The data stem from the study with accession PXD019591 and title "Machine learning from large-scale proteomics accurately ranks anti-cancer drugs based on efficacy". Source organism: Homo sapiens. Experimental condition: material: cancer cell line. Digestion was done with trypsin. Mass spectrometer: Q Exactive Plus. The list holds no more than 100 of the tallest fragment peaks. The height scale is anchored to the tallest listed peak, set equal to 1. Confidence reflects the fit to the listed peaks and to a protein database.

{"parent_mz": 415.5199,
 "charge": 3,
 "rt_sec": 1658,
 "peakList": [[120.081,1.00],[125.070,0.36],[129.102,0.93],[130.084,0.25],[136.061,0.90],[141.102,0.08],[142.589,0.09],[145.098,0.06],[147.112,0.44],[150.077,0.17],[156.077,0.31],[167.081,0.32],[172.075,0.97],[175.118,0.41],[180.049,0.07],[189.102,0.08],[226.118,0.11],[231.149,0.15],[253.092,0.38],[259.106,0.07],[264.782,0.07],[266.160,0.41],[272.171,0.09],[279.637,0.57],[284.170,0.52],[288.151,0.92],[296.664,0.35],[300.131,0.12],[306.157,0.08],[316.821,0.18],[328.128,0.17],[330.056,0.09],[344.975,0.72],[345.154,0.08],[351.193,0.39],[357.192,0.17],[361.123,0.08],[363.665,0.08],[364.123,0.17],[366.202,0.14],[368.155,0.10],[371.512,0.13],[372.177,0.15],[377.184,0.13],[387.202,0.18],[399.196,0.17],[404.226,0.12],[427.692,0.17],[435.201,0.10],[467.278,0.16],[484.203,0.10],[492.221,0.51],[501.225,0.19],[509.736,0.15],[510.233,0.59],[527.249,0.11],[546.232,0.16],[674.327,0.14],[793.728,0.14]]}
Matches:
1) KFQS(ph)FQDHK 0.99
Mods: phosphorylation on S4
Theoretical neutral mass: 1243.5387 Da
Error: -0.7 ppm
From protein: Protein FRG1 (FRG1, Q14331)
Protein's organism: Homo sapiens
Measured neutral mass: 1243.538 Da
Labelled peaks:
120.081: F immonium
129.102: y1-H2O
510.233: y4-NH3
284.170: y2
147.112: y1
266.160: y2-H2O
130.084: y1-NH3
387.202: b3-NH3
399.196: y3
372.177: y6-H3PO4++
509.736: y8-H3PO4++
674.327: y5
404.226: b3
527.249: y4
142.589: y2++